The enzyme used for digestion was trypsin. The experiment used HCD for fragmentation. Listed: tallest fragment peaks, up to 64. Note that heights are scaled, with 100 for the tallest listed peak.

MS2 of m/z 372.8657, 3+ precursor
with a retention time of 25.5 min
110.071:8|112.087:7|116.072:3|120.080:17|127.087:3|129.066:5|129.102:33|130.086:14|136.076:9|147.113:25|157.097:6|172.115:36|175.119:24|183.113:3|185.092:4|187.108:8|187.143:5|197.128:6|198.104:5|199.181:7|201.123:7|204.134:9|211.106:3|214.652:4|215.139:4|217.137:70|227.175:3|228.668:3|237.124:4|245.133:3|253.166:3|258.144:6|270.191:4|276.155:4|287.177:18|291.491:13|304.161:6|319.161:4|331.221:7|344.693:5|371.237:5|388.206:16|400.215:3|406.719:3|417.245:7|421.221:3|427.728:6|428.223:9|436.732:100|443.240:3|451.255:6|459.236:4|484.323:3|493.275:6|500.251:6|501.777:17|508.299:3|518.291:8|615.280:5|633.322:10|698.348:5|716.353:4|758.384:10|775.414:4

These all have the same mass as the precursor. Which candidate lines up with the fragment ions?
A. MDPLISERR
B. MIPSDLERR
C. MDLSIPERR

Best fit: B
Per candidate, the matched b and y ions number 3 for A, 9 for B and 3 for C.

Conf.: confident
Annotated peaks:
- R-NH3 immonium, 112.087
- PS-CO internal, 157.097
- y1, 175.119
- PS internal, 185.092
- a2, 217.137
- b2, 245.133
- y4^2, 287.177
- y7^3, 291.491
- y2, 331.221
- y5^2, 344.693
- y6^2, 388.206
- y7-H2O^2, 427.728
- y7-NH3^2, 428.223
- y7^2, 436.732
- y3-NH3, 443.240
- y8^2, 493.275
- PSDLER internal, 698.348
- y6-NH3, 758.384
- y6, 775.414